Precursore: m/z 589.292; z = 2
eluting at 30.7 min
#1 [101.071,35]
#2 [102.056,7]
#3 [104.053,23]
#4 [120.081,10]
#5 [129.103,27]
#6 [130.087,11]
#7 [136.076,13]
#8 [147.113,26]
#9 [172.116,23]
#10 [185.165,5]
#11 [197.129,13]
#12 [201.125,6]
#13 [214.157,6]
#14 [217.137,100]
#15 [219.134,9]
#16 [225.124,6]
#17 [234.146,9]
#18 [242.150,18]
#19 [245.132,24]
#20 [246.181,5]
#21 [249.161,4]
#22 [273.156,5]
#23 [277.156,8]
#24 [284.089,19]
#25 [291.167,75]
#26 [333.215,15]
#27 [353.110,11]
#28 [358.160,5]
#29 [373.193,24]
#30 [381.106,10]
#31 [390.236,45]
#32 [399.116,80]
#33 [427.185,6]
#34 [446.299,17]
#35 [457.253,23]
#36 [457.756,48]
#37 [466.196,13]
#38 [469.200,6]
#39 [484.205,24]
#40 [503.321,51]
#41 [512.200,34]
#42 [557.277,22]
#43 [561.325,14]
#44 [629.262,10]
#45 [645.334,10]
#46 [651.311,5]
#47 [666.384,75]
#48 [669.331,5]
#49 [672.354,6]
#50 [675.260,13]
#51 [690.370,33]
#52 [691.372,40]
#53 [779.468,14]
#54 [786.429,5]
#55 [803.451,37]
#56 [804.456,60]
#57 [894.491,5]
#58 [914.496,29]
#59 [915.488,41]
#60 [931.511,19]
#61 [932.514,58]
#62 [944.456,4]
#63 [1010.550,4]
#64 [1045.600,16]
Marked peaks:
ion	m/z
y1+	147.11
y2+	234.15
y3+	291.17
y4+	390.24
y5+	503.32
y6+	666.38
y7+	779.47
y8+	894.49
b3+	284.09
b4+	399.12
b5+	512.20
b6+	675.26
y1-H2O+	129.10
y1-NH3+	130.09
y3-H2O+	273.16
b4-H2O+	381.11
a5+	484.21
Q immonium	101.07
Y immonium	136.08
Assignment: [Gln->pyro-Glu]-QGDDLYLVGSK (confidence 99%)
Modified residues: cyclisation to pyroglutamate on the N-terminus
Elemental formula: C52H80N12O19
Intensity explained: 40%
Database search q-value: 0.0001
Protein match: Elongation factor 2 (fusA, Q6LXI2)
Precursor neutral mass: 1176.569 Da
Order taken from the database: Q1-D3

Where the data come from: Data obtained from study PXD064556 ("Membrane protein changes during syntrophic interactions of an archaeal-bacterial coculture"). Species in the dataset: Nitratidesulfovibrio vulgaris str. Hildenborough and Methanococcus maripaludis S2. Enzyme used for proteolysis: trypsin. Peptides were fragmented with HCD and the spectra were recorded on Orbitrap Exploris 480.